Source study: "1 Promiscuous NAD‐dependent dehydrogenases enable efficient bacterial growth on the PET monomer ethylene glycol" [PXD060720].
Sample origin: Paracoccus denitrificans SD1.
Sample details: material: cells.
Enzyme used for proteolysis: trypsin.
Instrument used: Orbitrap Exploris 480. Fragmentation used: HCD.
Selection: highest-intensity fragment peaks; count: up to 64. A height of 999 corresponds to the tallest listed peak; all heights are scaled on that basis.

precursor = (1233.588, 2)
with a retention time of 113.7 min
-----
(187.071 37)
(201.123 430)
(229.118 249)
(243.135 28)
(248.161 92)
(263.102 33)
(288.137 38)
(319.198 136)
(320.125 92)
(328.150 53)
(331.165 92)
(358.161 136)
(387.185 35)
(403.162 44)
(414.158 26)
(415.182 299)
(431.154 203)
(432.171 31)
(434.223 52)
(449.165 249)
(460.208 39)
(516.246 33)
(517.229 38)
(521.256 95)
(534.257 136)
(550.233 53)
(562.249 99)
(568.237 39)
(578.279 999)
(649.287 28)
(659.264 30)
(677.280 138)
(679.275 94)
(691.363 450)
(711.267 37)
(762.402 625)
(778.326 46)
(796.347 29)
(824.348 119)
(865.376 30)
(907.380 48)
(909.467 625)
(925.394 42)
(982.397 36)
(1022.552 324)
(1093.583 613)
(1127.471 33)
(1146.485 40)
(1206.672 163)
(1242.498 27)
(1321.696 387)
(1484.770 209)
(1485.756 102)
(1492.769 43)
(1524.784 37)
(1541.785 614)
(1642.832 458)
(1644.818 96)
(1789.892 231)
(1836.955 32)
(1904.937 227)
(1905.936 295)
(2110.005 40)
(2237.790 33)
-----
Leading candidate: DIEGFDFTGYDIALFAIGSDATK - firm
PTMs: none
Molecular formula: C113H164N24O38
Calculated mass: 2465.1638 Da
Share of listed intensity explained: 87%
Bonds covered: 20 of 22
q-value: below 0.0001
Protein's organism: Paracoccus denitrificans
Fragment ions: y6+ (578.28), y8+ (762.40), y9+ (909.47), y15+ (1541.79), y11+ (1093.58), y16+ (1642.83), y7+ (691.36), a2+ (201.12), y13+ (1321.70), y10+ (1022.55), b4+ (415.18), y18+ isotope (1905.94), b2+ (229.12), int EGFD (449.17), y17+ (1789.89), y18+ (1904.94), y14+ (1484.77), y12+ (1206.67), b6+ (677.28), y3+ (319.20), a5+ (534.26), b3+ (358.16), b7+ (824.35), b5+ (562.25), y5+ (521.26), y2+ (248.16), int GFD (320.13), y4+ (434.22), b8-H2O+ (907.38), b8+ (925.39), int EG (187.07), a4+ (387.19), b10-H2O+ (1127.47), int FD (263.10), b6-H2O+ (659.26), a7+ (796.35), int IE (243.14), a6+ (649.29), b11-H2O+ (1242.50)